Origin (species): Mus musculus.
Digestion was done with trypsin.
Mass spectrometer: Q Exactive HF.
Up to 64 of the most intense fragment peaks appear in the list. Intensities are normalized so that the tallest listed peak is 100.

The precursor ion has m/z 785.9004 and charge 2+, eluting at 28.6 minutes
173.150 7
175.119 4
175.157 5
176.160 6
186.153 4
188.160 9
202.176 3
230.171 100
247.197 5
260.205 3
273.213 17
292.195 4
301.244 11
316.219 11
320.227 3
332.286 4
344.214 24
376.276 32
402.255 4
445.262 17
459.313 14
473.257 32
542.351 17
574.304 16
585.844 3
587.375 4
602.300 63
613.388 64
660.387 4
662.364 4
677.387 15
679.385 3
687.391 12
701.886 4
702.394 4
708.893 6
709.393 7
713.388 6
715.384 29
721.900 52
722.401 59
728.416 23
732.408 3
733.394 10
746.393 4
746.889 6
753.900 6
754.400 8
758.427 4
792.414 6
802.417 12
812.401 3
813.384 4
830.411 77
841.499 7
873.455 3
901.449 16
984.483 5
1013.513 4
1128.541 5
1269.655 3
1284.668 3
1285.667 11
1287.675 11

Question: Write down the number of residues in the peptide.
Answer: A total of 9 residues.

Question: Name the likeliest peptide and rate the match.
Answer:
  [TMT6plex]-NEELDAM[Oxidation]M[Oxidation]K[TMT6plex] [near certain, 99%]

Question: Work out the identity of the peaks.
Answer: 230.171 -> cleaved tag | 830.411 -> b5 | 602.300 -> b3 | 376.276 -> y1 | 473.257 -> b2 | 715.384 -> b4 | 344.214 -> b1 | 445.262 -> a2 | 574.304 -> a3 | 901.449 -> b6 | 677.387 -> y4-CH4SO | 459.313 -> y2-CH4SO | 802.417 -> a5 | 687.391 -> a4 | 316.219 -> a1 | 754.400 -> precursor-CH4SO^2+ isotope | 792.414 -> y5-CH4SO | 753.900 -> precursor-CH4SO^2+ | 984.483 -> b7-CH4SO | 813.384 -> b5-NH3 | 873.455 -> a6 | 812.401 -> b5-H2O

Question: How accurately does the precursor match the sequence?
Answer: We calculate m/z 785.8965, so the error is +5.0 ppm.

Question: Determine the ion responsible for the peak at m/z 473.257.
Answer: The peak at m/z 473.257 is assigned to b2, which represents the first 2 residues (NE), charge 1+.

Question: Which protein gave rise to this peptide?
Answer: Myosin regulatory light chain 11 (Myl11, P97457), residues 64 to 72; the same sequence is also encoded elsewhere (other genes: 1).